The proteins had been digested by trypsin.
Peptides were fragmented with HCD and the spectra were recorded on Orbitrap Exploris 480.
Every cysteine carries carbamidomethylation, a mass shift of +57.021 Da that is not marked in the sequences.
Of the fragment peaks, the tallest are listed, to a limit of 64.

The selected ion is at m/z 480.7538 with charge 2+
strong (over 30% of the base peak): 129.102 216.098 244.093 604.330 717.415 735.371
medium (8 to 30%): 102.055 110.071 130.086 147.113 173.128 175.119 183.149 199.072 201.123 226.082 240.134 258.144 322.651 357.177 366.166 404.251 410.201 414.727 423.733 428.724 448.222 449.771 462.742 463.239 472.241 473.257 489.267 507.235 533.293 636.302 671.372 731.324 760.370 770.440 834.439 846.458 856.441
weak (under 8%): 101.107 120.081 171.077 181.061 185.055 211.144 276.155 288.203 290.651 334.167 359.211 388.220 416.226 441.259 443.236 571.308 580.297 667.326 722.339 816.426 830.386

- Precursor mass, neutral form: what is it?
  959.493 Da, the result of (m/z minus 1.00728) times 2.

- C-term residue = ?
  K, that is, lysine.

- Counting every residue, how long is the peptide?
  Its length is 8 residues.

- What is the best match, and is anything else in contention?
  NELAEKEK
Chance of being right: 99%

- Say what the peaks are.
  147.113: y1, 276.155: y2, 404.251: y3, 533.293: y4, 604.330: y5, 717.415: y6, 359.211: y6++, 846.458: y7, 423.733: y7++, 244.093: b2, 357.177: b3, 129.102: y1-H2O, 130.086: y1-NH3, 258.144: y2-H2O, 414.727: y7-H2O++, 226.082: b2-H2O, 410.201: b4-H2O, 216.098: a2, 472.241: prec-NH3++, 101.107: immonium K, 102.055: immonium E

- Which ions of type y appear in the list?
  y1, y2, y3, y4, y5, y6 and y7.